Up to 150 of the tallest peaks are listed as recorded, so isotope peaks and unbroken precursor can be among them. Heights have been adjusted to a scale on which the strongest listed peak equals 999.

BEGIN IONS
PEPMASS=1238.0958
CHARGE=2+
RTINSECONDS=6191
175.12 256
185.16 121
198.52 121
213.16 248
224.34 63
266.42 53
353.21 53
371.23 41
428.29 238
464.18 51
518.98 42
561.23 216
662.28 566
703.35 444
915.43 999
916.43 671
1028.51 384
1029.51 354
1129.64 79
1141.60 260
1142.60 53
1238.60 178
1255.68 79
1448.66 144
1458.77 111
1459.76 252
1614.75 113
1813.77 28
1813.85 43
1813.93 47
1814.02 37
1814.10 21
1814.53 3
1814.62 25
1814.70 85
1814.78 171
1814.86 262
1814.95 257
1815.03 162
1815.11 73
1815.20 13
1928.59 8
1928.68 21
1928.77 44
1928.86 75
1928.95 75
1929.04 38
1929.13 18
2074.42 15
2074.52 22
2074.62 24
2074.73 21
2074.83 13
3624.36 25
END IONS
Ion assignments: 175.12 = y1, 464.18 = int(YGQD), 561.23 = int(PYGQD), 662.28 = b6, 703.35 = y5, 915.43 = y7, 916.43 = y7 isotope, 1028.51 = y8, 1029.51 = y8 isotope, 1141.60 = y9, 1142.60 = y9 isotope, 1458.77 = y12, 1813.93 = y15, 1928.95 = y16
Top candidate: TPYGQDPEEGFLLLPDLNWDR
Chance of being right: 0.90
Other possibilities: n/a
Mods: none
Mass error: +0.7 ppm
Bonds covered: 8 of 20
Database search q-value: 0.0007
Protein match: Scavenger mRNA decapping enzyme (SMACR_07057, A0A8S8ZF18)
Observed mass: 2474.177 Da
Order taken from the database: T1-Q5, P7-E9, G10-L12, P15-D16, L17-D20

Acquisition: Species of origin: Sordaria macrospora. Conditions of this sample: strain: R19027 (wild type); genotype: wild type; genome: PRJNA391581; material: mycelium; time: 7 days; medium: BMM liquid medium; method: trypsin digestion, pH 8. Proteins were cut into peptides with trypsin.